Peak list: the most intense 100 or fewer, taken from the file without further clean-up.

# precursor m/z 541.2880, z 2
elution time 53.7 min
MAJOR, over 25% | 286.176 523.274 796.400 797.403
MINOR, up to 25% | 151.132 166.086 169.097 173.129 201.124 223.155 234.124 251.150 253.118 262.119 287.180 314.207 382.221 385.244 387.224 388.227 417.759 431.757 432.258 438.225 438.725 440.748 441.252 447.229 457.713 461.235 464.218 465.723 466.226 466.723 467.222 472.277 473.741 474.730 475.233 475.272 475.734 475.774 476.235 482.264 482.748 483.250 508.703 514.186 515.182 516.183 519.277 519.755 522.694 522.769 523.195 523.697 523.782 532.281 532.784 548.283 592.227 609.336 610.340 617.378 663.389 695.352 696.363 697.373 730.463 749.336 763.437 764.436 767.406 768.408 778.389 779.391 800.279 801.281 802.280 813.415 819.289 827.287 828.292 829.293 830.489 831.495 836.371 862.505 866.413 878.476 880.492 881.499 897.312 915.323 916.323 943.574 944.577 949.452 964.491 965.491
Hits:
#1 HLPAEFTPAV [99%]
PTMs: none; Calculated monoisotopic mass: 1080.5604 Da; Mass error: +1.0 ppm; Matched intensity: 55%; Protein match: Hemoglobin subunit alpha (HBA1, P69905); Position in protein: 113-122; Species: Homo sapiens; Observed mass: 1080.561 Da
Fragment ions:
- internal PA, 169.097
- a(2), 223.155
- b(2), 251.150
- y(3), 286.176
- y(3) iso1, 287.180
- y(4), 387.224
- y(4) iso1, 388.227
- b(8)-H2O++, 438.225
- b(8)-H2O++ iso1, 438.725
- b(8)++, 447.229
- b(9)-H2O++, 473.741
- b(9)++, 482.748
- b(9)++ iso1, 483.250
- precursor-H2O++, 532.281
- precursor-H2O++ iso1, 532.784
- b(5), 548.283
- b(6), 695.352
- a(7), 768.408
- b(7)-H2O, 778.389
- b(7)-H2O iso1, 779.391
- b(7), 796.400
- b(7) iso1, 797.403
- y(8)-H2O, 813.415
- b(9), 964.491
- b(9) iso1, 965.491

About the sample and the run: The origin of the sample is Homo sapiens. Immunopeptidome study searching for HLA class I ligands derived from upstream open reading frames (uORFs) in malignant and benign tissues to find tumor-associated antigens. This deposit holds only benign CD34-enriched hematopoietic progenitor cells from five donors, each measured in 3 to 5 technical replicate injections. Experimental condition: material: CD34-enriched hematopoietic progenitor cells from mobilized blood; clinical group: benign (no hematological malignancy); extract: HLA class I peptides (W6/32 immunoaffinity); method: nano-LC-MS/MS, Orbitrap Fusion Lumos, CID, positive. The samples were not digested with a protease. Tandem mass spectra were obtained by CID.